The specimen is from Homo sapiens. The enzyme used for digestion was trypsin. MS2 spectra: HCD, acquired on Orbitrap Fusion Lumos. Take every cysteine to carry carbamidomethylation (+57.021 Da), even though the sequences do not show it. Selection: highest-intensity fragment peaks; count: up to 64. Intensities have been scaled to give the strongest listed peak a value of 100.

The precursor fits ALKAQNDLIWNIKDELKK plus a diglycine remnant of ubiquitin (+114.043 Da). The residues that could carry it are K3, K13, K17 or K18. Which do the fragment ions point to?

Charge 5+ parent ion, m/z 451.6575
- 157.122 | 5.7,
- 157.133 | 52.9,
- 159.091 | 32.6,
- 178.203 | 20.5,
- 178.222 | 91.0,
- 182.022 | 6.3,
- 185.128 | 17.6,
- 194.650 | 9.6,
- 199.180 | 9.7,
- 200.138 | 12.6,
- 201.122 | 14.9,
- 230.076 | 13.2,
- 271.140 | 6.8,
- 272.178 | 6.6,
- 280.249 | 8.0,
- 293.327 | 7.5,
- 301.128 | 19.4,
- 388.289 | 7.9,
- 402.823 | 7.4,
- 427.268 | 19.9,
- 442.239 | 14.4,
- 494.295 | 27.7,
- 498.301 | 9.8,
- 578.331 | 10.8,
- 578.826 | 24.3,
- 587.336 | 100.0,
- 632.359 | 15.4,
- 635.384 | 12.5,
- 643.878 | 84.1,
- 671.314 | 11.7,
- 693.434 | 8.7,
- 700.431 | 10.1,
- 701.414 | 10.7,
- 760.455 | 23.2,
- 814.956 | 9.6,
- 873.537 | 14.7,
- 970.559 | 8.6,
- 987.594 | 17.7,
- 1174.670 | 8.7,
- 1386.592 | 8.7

The site of modification is K3; the peptide is ALK[+114.0429]AQNDLIWNIKDELKK. When tested against y9++ at 587.336, y10++ at 643.878 and y6 at 760.455, the placement at K3 holds and the placement at K13 does not. K3, not K17, is consistent with y9++ at 587.336, y10++ at 643.878 and y6 at 760.455. When tested against y9++ at 587.336, y10++ at 643.878 and y6 at 760.455, the placement at K3 holds and the placement at K18 does not.

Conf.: very high, 99%
Ions assigned:
y9++ 587.336
y10++ 643.878
a2 157.133
imm W 159.091
y8++ 494.295
y9-NH3++ 578.826
y6 760.455
b3 427.268
WN internal 301.128
y8 987.594
b2 185.128
y5 632.359
y7 873.537
K[+114.0429]AQ internal 442.239
ND internal 230.076
y9-H2O++ 578.331
y11++ 700.431
b4 498.301
y13++ 814.956
y3++ 194.650
y8-NH3 970.559
y3 388.289